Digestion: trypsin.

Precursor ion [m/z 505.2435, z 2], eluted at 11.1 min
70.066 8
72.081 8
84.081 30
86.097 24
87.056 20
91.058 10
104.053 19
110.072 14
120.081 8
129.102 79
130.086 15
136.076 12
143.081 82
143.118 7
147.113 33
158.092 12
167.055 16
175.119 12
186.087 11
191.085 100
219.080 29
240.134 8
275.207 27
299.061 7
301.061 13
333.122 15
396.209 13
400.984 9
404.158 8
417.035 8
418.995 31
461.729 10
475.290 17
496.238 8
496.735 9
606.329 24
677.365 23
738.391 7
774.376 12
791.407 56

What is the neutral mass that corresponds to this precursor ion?
That works out to 1008.472 Da: (m/z − 1.00728) × 2.

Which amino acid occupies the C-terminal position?
Lysine, written K.

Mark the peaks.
[(147.11, "y1"), (275.21, "y2"), (475.29, "y4"), (606.33, "y5"), (677.37, "y6"), (791.41, "y7"), (396.21, "y7(2+)"), (461.73, "y8(2+)"), (219.08, "b2"), (333.12, "b3"), (404.16, "b4"), (129.10, "y1-H2O"), (130.09, "y1-NH3"), (774.38, "y7-NH3"), (191.09, "a2"), (496.24, "precursor-H2O(2+)"), (496.74, "precursor-NH3(2+)"), (158.09, "NA-CO internal"), (186.09, "NA internal"), (84.08, "K-NH3 immonium"), (87.06, "N immonium"), (104.05, "M immonium")]

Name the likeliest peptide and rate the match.
SMNAMAEKK
Confidence: 99%

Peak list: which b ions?
b2, b3 and b4.